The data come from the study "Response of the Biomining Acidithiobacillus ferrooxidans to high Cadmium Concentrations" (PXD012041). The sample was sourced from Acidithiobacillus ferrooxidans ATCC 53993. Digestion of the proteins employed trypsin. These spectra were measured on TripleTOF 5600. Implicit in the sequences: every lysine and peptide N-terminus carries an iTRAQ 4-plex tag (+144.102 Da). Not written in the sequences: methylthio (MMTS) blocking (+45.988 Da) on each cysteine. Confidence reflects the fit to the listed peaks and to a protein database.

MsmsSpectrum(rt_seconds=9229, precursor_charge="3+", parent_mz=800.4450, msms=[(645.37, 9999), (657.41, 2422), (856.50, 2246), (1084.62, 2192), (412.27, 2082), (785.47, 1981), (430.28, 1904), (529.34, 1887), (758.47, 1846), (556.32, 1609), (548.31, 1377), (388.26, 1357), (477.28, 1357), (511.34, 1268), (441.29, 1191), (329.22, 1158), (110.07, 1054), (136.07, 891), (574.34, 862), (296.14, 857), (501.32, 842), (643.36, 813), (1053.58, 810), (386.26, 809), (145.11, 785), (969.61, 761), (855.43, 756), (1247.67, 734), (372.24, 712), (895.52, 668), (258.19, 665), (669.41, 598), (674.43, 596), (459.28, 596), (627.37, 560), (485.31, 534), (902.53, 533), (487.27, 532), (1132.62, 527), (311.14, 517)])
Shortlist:
1. IATVQQAIDYVSAHIPAKDA - 0.99
Molecular formula: C102[13C]6H175N27[15N]2O32 | Mass error: +1.3 ppm | Bond coverage: 13 of 19 | Protein: Acyl carrier protein (acpP, B5EJD2) | Location: 63-82 | Protein's organism: Acidithiobacillus ferrooxidans
Peak labels:
110.07: immonium H
136.07: immonium Y
145.11: tag ion
258.19: b1
296.14: SAH internal
412.27: b3-H2O
430.28: b3
441.29: PAK internal
477.28: y3
511.34: b4-H2O
529.34: b4
548.31: y4
556.32: PAKD internal
645.37: y5
657.41: b5
785.47: b6
856.50: b7
895.52: y7
1053.58: y9
1084.62: b9
1247.67: b10